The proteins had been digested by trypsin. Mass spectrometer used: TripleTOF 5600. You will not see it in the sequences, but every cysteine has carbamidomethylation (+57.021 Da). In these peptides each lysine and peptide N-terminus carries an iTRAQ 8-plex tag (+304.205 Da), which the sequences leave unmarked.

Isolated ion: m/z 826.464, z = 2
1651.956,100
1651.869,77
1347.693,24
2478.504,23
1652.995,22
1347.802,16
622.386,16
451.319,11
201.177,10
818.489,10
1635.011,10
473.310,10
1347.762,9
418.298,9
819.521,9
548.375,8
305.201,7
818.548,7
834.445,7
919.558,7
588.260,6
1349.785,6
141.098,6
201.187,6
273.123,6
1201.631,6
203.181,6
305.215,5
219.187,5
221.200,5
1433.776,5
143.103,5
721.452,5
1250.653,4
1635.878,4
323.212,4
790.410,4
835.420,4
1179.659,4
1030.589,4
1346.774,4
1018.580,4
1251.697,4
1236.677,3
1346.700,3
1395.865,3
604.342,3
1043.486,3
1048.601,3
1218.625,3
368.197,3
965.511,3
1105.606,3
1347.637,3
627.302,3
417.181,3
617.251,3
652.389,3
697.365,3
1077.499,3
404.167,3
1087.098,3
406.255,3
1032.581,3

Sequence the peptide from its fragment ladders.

For the precursor at m/z 826.464 in charge state 2+, the neutral mass is 1650.913 Da.

y series (read from the C-terminus; start 19.018, water plus a proton):
y1 451.319: +432.301 = K(+304.21)
y3 622.386: +171.067 = possibly G + N
y4 721.452: +99.066 = V
y5 818.489: +97.037 = P
y 1250.653: +432.164 = residues not identified by this step
Final y -> MH+: 401.27 = P with the terminal +304.21

b ions, from the N-terminus, starting at a proton (1.007):
b2 473.310: +472.303 = possibly A + P, after taking off the terminal +304.21
b3 604.342: +131.032 = M
b5 834.445: +230.103 = possibly E + T, or M + V
b 1201.631: +367.186 = residues not identified by this step
How far from the last b ion to MH+ minus water? 432.28 = K(+304.21)

From b 473.310, y 1250.653 and the neutral mass: 71.03 = A

These singly charged ions give only part of the sequence: PAM[gap 230.103]PV[gap 171.067]K.

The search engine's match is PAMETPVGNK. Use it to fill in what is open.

ET accounts for the 230.103 gap (calc. 230.090).
GN accounts for the 171.067 gap (calc. 171.064).
The whole peptide comes to 1650.922 Da, against 1650.913 measured.

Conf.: 99%
Marked peaks:
305.22	cleaved tag
451.32	y1
473.31	b2
604.34	b3
622.39	y3
721.45	y4
818.49	y5
834.45	b5
919.56	y6
1030.59	y7-18
1048.60	y7
1179.66	y8
1201.63	b9
1250.65	y9